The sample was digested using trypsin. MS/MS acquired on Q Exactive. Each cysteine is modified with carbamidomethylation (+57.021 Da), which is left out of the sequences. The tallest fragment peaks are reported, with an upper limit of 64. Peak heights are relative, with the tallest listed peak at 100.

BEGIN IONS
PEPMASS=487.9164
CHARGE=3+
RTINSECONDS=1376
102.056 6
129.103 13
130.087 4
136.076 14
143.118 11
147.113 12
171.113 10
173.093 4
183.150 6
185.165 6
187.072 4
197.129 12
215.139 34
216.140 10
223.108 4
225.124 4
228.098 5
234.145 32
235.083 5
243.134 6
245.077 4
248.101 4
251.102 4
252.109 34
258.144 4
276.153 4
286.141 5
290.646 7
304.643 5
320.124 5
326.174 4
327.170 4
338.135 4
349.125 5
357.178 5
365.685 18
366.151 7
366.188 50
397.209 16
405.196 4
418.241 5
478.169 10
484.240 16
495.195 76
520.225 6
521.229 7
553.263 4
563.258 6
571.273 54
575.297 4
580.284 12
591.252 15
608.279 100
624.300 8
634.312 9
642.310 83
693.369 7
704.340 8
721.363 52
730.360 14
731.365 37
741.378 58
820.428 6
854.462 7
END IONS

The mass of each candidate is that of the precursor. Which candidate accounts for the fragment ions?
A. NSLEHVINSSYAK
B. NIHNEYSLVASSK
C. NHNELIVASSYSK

C: NHNELIVASSYSK. Matches (b and y ions) = 2 for A, 6 for B and 17 for C.

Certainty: 0.99
What each peak is:
  147.113 y1
  234.145 y2
  397.209 y3
  484.240 y4
  571.273 y5
  286.141 y5 2+
  642.310 y6
  741.378 y7
  854.462 y8
  252.109 b2
  366.151 b3
  495.195 b4
  248.101 b4 2+
  608.279 b5
  304.643 b5 2+
  721.363 b6
  820.428 b7
  129.103 y1-H2O
  130.087 y1-NH3
  553.263 y5-H2O
  624.300 y6-H2O
  235.083 b2-NH3
  349.125 b3-NH3
  478.169 b4-NH3
  591.252 b5-NH3
  704.340 b6-NH3
  580.284 a5
  693.369 a6
  731.365 p 2+
  143.118 internal VA-CO
  171.113 internal VA
  215.139 internal EL-CO
  223.108 internal SY-CO
  225.124 internal EL-H2O
  243.134 internal EL
  251.102 internal SY
  258.144 internal VAS
  320.124 internal SSY-H2O
  338.135 internal SSY
  357.178 internal NEL
  102.056 immonium E
  136.076 immonium Y
  216.140 internal EL-CO iso1